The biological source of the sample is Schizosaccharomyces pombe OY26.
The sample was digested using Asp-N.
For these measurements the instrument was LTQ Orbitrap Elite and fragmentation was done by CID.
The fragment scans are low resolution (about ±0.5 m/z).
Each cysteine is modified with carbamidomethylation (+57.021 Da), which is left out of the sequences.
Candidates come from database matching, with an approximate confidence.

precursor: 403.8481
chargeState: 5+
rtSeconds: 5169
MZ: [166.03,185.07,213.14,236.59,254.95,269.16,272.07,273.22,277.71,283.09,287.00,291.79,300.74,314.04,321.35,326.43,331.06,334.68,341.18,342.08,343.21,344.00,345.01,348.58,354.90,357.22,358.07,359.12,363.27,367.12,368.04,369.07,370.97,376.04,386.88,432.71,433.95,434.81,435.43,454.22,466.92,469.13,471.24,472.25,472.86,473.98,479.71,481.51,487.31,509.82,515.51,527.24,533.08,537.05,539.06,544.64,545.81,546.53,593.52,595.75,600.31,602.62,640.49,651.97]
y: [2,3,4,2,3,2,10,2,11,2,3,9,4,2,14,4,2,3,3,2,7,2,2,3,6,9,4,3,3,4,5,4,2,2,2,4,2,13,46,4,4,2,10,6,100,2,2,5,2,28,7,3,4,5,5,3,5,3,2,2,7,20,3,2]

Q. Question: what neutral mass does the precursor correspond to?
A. A neutral mass of 2014.204 Da follows from (m/z − 1.00728) × 5.

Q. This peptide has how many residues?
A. Number of residues: 17.

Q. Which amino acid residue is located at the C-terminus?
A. That is valine (V).

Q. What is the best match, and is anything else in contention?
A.
1) DRISQLVLEVKIRPHLV, 0.99

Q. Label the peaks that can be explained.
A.
mz,ion
272.07,b(2)
291.79,b(5)-H2O++
321.35,y(8)+++
357.22,a(3) or b(6)++
435.43,y(11)+++
472.86,y(12)+++
600.31,b(5)
602.62,y(10)++

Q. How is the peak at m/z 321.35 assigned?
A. The ion at m/z 321.35 is y(8)+++, corresponding to the last 8 residues (VKIRPHLV), charge 3+.

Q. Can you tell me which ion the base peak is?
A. m/z 472.86 is due to y(12)+++, that is, the last 12 residues (LVLEVKIRPHLV), charge 3+.

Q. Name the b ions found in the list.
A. b2 and b5.

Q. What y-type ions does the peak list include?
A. y8, y10, y11 and y12.